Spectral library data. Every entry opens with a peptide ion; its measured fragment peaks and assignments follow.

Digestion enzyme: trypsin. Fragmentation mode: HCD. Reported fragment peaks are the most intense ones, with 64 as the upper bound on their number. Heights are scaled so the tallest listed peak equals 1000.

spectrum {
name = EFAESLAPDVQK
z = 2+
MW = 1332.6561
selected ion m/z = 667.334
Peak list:
110.072 506
120.081 611 imm. F
127.087 144
129.066 199
129.103 957 y1-H2O
130.066 591
130.087 383 y1-NH3
132.081 151
136.076 529
144.081 186
147.114 667 y1
155.082 169
156.081 203
157.134 274
159.092 917
169.134 168
170.061 201
175.120 492
185.129 366
186.124 171
197.093 152
197.129 238
199.108 388
199.182 183
201.086 291
201.124 230
207.114 203
209.141 227
215.140 205
227.103 537
231.115 297
237.136 363
240.099 177
249.125 821 a2
257.093 223
258.153 144
258.162 150
259.111 143 b2-H2O
268.168 186
275.173 326 y2
277.120 363 b2
312.156 208 internal-PDV
330.147 203 b3-H2O
333.195 195
340.191 152
351.167 202
374.241 216 y3
408.190 280
440.214 169 internal-PDVQ
539.303 166
569.286 303
586.323 1000 y5
630.393 170
657.362 511 y6
714.844 144
770.451 179 y7
790.397 256
810.439 353
857.476 364 y8
936.484 148
976.472 176
986.516 171 y9
1057.556 205 y10
1104.586 180
}
Match confidence: 99%

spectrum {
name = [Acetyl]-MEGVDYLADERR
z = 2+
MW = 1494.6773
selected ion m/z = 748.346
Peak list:
110.072 192
112.087 92 imm. R-NH3
120.081 262
129.103 265
130.087 113
136.076 240 imm. Y
146.064 141 a1
147.114 164
173.129 169
174.059 193 b1
175.120 473 y1
185.165 76
187.073 112 internal-EG
201.124 199
202.083 74
209.140 101
221.129 72
230.635 79
233.097 149
240.136 79
242.150 83
244.166 74
249.160 61
258.146 68
261.092 159
303.102 219 b2
316.167 84
331.221 178 y2
360.123 417 b3
385.258 91
390.134 130
401.168 187 internal-EGVD
443.236 74 y3-NH3
459.193 135 b4
460.265 260 y3
461.742 1000 y7 2+
544.174 71
558.268 91 y4-NH3
574.216 101 b5
597.305 279 y10 2+
629.305 181 y5-NH3
661.828 64 y11 2+
662.318 63
683.763 101
737.298 78
738.425 217
738.805 73
739.839 103 precursor-NH3 2+
742.382 157 y6-NH3
750.364 61
757.206 87
776.369 201
874.373 118
905.453 132 y7-NH3
907.438 63
977.480 141
1019.490 93 y8-H2O
1020.478 218 y8-NH3
1037.497 61 y8
1116.612 70
1176.563 61 y10-NH3
1257.639 69
1339.587 94
1456.651 71
}
Match confidence: 99%

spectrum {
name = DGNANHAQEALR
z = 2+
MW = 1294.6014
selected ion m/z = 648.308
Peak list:
110.072 334 imm. H
129.103 42
145.061 52 a2
158.092 80 y1-NH3
172.072 60 internal-GN
173.057 124 b2
175.120 427 y1
209.104 62 internal-HA
244.166 46
252.110 49 internal-NH
269.089 90 b3-H2O
271.177 53 y2-NH3
287.100 456 b3
288.204 48 y2
313.115 47
323.147 46 internal-ANH
358.137 190 b4
359.241 271 y3
410.133 62
412.724 354 y7 2+
427.161 41
443.716 80
452.719 151
455.154 50 b5-NH3
469.744 110 y8 2+
488.287 174 y4
496.753 99 y9-NH3 2+
505.263 141 y9 2+
537.245 39
545.258 67
553.771 70 y10-NH3 2+
562.283 64 y10 2+
564.216 79
565.238 51
573.776 54
581.242 129 a6
582.285 149 y11-NH3 2+
587.769 51
590.797 276 y11 2+
592.211 55 b6-NH3
596.283 137
598.333 52 y5-H2O
599.316 60 y5-NH3
609.233 132 b6
616.344 453 y5
622.776 61
630.794 100
631.289 160
635.255 41
639.305 109 precursor-H2O 2+
639.798 533 precursor-NH3 2+
646.367 39
663.256 56 b7-NH3
680.277 86 b7
687.380 1000 y6
697.360 60
824.439 648 y7
904.424 59
921.484 78
937.375 69 b9
938.487 373 y8
1008.411 68 b10
1009.534 111
1010.509 48
}
Match confidence: 99%

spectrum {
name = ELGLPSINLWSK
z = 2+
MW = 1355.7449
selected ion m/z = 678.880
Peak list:
110.072 182
120.081 533
129.067 412
129.103 236 y1-H2O
130.087 130 y1-NH3
136.076 515
143.118 185
147.113 277 y1
155.082 374
159.093 273 imm. W
171.113 95
175.120 257
185.093 128
186.125 191
187.072 103
197.129 260
199.109 407
199.181 91
200.104 540
215.140 559 a2
217.135 226
225.125 619 b2-H2O
226.122 119
227.104 595
228.136 96
234.147 94 y2
242.150 115
243.134 250 b2
245.130 130
254.151 353
258.108 96
282.146 143 b3-H2O
292.131 109
300.157 519 b3
333.193 174
340.190 144
350.136 88
385.247 106
412.224 145 internal-PSIN
420.225 161 y3
472.767 177 y8 2+
482.286 136
525.305 210 internal-PSINL
645.349 214
647.356 147 y5
683.394 107
698.421 130
711.387 95 internal-PSINLW
716.386 406
811.514 138
829.470 503 y7-H2O
847.474 144 y7
925.551 152
926.543 203
927.521 97
942.561 387
943.577 238
944.529 1000 y8
1014.429 95
1041.625 343
1111.634 145
1114.643 127 y10
1172.669 274
1342.771 126
}
Match confidence: 99%

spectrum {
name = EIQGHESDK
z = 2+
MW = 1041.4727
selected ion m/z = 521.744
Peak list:
110.072 268 imm. H
112.088 36
115.088 37
129.066 150
129.103 666 y1-H2O
130.087 296 y1-NH3
136.077 38
147.113 423 y1
158.094 34
167.094 34 internal-GH-CO
173.130 84
175.120 182
195.089 73 internal-GH
197.129 457
215.140 1000 a2
225.124 111 b2-H2O
226.120 58
231.132 45
242.151 63 internal-IQ
243.136 39 b2
244.132 36 y2-H2O
260.198 38
262.141 56 y2
267.109 44 internal-HE
306.122 98 internal-GHE-H2O
323.147 55 internal-QGH
324.131 87 internal-GHE
349.174 180 y3
353.183 37 b3-H2O
391.675 145 y7-H2O 2+
392.170 298 y7-NH3 2+
400.684 57 y7 2+
434.183 40
435.165 89
436.239 35
439.704 32
452.188 36
460.208 63 y4-H2O
469.171 42 internal-HESD
478.217 191 y4
504.230 87
512.738 245 precursor-H2O 2+
519.270 51
526.192 65
547.267 69 b5-H2O
579.263 35
615.273 116 y5
636.237 34
637.232 124
638.247 36
654.278 57
672.296 566 y6
676.308 71 b6-H2O
694.313 37 b6
765.325 87
782.349 99 y7-H2O
783.331 371 y7-NH3
785.326 33
786.376 92
787.397 35
800.358 202 y7
871.449 39
878.367 60 b8-H2O
899.456 38
}
Match confidence: 99%